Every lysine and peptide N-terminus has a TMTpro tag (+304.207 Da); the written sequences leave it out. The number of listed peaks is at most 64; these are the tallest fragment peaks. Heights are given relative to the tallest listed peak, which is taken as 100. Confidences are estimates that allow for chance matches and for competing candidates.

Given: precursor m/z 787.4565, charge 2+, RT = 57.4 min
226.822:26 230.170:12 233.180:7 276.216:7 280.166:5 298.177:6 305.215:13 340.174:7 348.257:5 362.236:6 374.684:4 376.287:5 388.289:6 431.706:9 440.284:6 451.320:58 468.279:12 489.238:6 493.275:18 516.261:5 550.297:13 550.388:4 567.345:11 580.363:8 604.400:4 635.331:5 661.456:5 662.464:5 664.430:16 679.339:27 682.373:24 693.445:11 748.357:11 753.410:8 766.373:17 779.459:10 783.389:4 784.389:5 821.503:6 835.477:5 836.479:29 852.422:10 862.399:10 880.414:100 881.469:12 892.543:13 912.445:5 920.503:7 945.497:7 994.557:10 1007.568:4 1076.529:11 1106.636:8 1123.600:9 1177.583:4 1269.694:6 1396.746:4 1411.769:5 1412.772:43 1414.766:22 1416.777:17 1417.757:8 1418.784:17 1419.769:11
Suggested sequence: YVDAQIEK
How sure: very high
PTMs: only the fixed ones | Elemental formula: C59[13C]14H118N12[15N]4O21 | Precursor error: -1.5 ppm | Bond coverage: 7 of 7 | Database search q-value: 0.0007 | Organism: Bdellovibrio bacteriovorus | Observed mass: 1572.898 Da | Stretches of unproven order: none
Fragment assignments:
m/z 451.320: y1
m/z 580.363: y2
m/z 693.445: y3
m/z 821.503: y4
m/z 892.543: y5
m/z 1007.568: y6
m/z 1106.636: y7
m/z 468.279: b1
m/z 567.345: b2
m/z 682.373: b3
m/z 753.410: b4
m/z 881.469: b5
m/z 994.557: b6
m/z 1123.600: b7
m/z 440.284: a1
m/z 305.215: tag ion

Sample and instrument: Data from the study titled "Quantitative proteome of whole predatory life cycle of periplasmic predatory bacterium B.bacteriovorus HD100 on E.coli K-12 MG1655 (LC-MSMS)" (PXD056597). This one is from Bdellovibrio bacteriovorus HD100. The sample: strain: HD100 and K-12 MG1655; material: cell pellet; genotype: wild type; medium: Ca/HEPES buffer. The digest was prepared with trypsin. Data were collected on Orbitrap Fusion Lumos.